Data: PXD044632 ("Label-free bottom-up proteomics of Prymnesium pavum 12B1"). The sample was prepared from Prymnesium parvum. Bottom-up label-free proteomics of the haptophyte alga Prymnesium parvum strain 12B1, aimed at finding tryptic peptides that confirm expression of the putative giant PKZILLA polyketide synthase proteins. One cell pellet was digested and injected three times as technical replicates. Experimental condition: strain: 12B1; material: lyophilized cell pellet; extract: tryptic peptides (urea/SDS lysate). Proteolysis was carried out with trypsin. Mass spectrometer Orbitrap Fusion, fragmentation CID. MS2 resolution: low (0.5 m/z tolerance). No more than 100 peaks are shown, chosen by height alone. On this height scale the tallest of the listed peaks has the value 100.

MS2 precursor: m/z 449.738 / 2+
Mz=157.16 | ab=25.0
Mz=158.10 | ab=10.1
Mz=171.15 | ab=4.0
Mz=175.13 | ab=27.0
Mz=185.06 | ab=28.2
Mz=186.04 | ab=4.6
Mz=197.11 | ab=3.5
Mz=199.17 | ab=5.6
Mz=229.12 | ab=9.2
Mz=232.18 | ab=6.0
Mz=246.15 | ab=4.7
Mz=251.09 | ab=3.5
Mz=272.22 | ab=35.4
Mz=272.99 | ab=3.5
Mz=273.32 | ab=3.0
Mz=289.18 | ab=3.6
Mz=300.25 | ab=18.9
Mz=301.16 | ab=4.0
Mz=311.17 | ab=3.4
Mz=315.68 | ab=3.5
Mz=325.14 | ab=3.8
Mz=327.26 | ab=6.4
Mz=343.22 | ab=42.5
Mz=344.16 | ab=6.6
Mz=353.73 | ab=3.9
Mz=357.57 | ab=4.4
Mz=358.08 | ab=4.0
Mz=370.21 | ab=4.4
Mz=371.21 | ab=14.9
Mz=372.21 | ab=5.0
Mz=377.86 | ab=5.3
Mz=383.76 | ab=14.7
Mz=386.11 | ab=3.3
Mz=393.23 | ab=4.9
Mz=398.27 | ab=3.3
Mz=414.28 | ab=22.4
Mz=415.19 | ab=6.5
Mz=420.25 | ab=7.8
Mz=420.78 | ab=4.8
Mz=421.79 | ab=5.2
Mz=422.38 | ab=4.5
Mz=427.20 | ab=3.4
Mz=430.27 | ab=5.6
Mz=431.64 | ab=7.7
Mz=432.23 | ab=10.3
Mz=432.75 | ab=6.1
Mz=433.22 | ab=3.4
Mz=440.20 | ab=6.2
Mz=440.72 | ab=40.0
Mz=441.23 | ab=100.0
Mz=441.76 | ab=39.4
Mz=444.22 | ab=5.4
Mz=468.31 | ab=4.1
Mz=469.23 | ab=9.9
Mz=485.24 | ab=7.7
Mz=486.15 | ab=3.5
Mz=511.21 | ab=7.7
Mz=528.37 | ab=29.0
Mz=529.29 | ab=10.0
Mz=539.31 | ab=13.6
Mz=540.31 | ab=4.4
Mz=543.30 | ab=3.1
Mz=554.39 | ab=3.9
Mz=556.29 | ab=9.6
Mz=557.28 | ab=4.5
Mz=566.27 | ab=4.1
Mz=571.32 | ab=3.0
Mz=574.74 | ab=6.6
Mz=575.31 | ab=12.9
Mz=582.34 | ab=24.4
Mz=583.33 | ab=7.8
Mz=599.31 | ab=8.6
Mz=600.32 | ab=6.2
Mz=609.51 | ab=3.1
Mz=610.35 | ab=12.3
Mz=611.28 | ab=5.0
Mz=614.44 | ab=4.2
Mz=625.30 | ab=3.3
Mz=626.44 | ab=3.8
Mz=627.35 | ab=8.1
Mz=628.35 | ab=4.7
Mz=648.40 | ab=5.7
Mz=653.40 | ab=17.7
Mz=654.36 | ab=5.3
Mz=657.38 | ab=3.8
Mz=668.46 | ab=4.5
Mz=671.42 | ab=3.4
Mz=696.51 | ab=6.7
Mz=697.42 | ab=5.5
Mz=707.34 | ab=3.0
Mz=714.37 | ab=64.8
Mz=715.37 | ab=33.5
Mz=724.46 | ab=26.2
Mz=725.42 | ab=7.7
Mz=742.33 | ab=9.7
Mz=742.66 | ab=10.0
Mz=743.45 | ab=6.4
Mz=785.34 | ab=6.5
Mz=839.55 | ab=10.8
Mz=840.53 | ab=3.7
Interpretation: LADANAAPR (confident, 99%)
Mods: none
Explained intensity: 57%
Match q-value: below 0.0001
Source protein: Uncharacterized protein (AB1Y20_006950, A0AB34J362)
Location: 876-884
Protein's organism: Prymnesium parvum
Neutral mass: 897.461 Da
Stretches of unproven order: none
Peak identities: a(2) or y(1)-H2O (157.16), y(1) (175.13), b(2) (185.06), y(2) or a(3) (272.22), b(3) or y(6)(2+) (300.25), y(3) (343.22), b(4) (371.21), b(4) M+1 (372.21), y(4) (414.28), y(4) M+1 (415.19), p-H2O(2+) (441.23), b(5) (485.24), y(5) (528.37), y(5) M+1 (529.29), b(6)-NH3 (539.31), b(6)-NH3 M+1 (540.31), b(6) (556.29), b(6) M+1 (557.28), y(6)-NH3 (582.34), y(6)-NH3 M+1 (583.33), y(6) (599.31), b(7)-NH3 (610.35), b(7)-NH3 M+1 (611.28), b(7) (627.35), b(8)-NH3 (707.34), y(7) (714.37), y(7) M+1 (715.37), b(8) (724.46), b(8) M+1 (725.42), y(8) (785.34)